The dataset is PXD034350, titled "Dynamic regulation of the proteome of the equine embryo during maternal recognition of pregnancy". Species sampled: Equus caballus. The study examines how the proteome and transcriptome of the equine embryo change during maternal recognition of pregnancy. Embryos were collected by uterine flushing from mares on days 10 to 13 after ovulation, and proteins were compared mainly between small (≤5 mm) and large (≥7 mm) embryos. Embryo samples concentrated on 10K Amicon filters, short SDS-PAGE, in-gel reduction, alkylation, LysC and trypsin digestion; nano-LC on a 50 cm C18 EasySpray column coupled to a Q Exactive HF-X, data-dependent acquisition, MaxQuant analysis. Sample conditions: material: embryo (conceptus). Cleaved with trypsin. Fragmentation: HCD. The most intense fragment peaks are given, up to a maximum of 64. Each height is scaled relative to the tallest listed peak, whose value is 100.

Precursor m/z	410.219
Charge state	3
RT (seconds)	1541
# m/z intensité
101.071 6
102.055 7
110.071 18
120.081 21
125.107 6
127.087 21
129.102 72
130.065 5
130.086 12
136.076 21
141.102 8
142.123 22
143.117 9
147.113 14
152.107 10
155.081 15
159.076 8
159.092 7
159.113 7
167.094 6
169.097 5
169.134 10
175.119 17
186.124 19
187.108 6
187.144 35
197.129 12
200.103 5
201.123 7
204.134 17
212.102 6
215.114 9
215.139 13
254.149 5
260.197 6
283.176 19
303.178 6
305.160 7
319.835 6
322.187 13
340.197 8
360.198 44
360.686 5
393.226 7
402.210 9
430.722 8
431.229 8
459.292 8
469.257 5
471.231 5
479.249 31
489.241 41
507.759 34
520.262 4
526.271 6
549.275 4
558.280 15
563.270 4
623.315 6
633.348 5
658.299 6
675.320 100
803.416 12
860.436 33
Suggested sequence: LTGPGKWE[Carbamidomethyl]GAR - uncertain, 40%
Fragment ions: 175.119 is y1 | 303.178 is y3 | 489.241 is y4 | 675.320 is y5 | 803.416 is y6 | 402.210 is y6(2+) | 860.436 is y7 | 430.722 is y7(2+) | 479.249 is y8(2+) | 319.835 is y8(3+) | 507.759 is y9(2+) | 558.280 is y10(2+) | 215.139 is b2 | 471.231 is y4-18 | 658.299 is y5-17 | 549.275 is y10-18(2+) | 197.129 is b2-18 | 254.149 is b3-18 | 187.144 is a2 | 127.087 is int(GP-28) | 155.081 is int(GP) | 159.076 is int(TG) | 186.124 is int(GK) | 212.102 is int(GPG) | 283.176 is int(PGK) | 340.197 is int(GPGK) | 469.257 is int(PGKW) | 159.092 is imm(W)